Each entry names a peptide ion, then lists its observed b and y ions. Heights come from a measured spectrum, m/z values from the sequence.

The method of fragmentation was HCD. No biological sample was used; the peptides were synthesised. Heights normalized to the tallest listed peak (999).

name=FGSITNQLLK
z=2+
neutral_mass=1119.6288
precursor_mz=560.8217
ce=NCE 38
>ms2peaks
147.113 <370> = y(1)
205.097 <999> = b(2)
260.197 <290> = y(2)
292.129 <460> = b(3)
373.281 <250> = y(3)
405.213 <10> = b(4)
501.340 <120> = y(4)
615.382 <210> = y(5)
716.430 <729> = y(6)
829.514 <130> = y(7)
916.546 <160> = y(8)
973.568 <250> = y(9)

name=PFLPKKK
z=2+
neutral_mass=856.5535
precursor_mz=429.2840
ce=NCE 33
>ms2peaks
147.113 <260> = y(1)
245.128 <789> = b(2)
275.208 <380> = y(2)
307.223 <10> = y(5)++
356.231 <10> = b(6)++
358.213 <100> = b(3)
380.758 <10> = y(6)++
403.303 <120> = y(3)
455.265 <20> = b(4)
500.355 <999> = y(4)
613.440 <410> = y(5)
711.455 <10> = b(6)
760.508 <360> = y(6)

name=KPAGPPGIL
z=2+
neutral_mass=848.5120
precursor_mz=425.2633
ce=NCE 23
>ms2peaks
132.102 <529> = y(1)
226.155 <20> = b(2)
245.186 <60> = y(2)
274.663 <10> = b(6)++
297.192 <30> = b(3)
303.174 <40> = b(7)++
354.214 <20> = b(4)
359.716 <110> = b(8)++
399.260 <20> = y(4)
451.266 <30> = b(5)
496.313 <20> = y(5)
548.319 <10> = b(6)
553.334 <20> = y(6)
605.341 <679> = b(7)
624.372 <10> = y(7)
718.425 <999> = b(8)

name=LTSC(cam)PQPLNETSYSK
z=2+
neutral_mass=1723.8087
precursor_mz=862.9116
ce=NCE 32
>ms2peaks
147.113 <40> = y(1)
215.139 <230> = b(2)
234.145 <90> = y(2)
302.171 <20> = b(3)
397.208 <50> = y(3)
462.202 <90> = b(4)
484.240 <80> = y(4)
519.759 <30> = y(9)++
585.288 <100> = y(5)
632.314 <160> = y(11)++
687.313 <30> = b(6)
712.330 <100> = y(12)++
714.330 <70> = y(6)
828.373 <130> = y(7)
941.457 <40> = y(8)
1038.510 <999> = y(9)
1166.569 <30> = y(10)
1263.622 <669> = y(11)
1423.652 <20> = y(12)
1510.684 <50> = y(13)

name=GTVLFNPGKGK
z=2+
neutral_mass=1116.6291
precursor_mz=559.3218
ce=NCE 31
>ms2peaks
147.113 <20> = y(1)
159.076 <110> = b(2)
204.134 <110> = y(2)
258.145 <230> = b(3)
332.229 <60> = y(3)
371.229 <110> = b(4)
374.211 <40> = y(7)++
389.251 <50> = y(4)
430.753 <150> = y(8)++
480.287 <160> = y(9)++
486.303 <809> = y(5)
518.297 <30> = b(5)
530.811 <30> = y(10)++
600.346 <460> = y(6)
632.340 <10> = b(6)
729.393 <40> = b(7)
747.415 <999> = y(7)
860.499 <689> = y(8)
959.567 <140> = y(9)
971.531 <20> = b(10)

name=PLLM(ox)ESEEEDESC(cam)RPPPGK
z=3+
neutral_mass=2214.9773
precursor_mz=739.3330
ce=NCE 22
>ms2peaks
211.144 <220> = b(2)
324.228 <80> = b(3)
449.732 <30> = y(8)++
471.264 <40> = b(4)
495.293 <140> = y(5)
514.253 <170> = y(9)++
571.767 <90> = y(10)++
600.306 <40> = b(5)
700.809 <40> = y(12)++
808.846 <160> = y(14)++
861.353 <270> = b(14)++
873.368 <170> = y(15)++
946.885 <420> = y(16)++
1003.427 <999> = y(17)++
1035.443 <80> = b(18)++
1059.970 <190> = y(18)++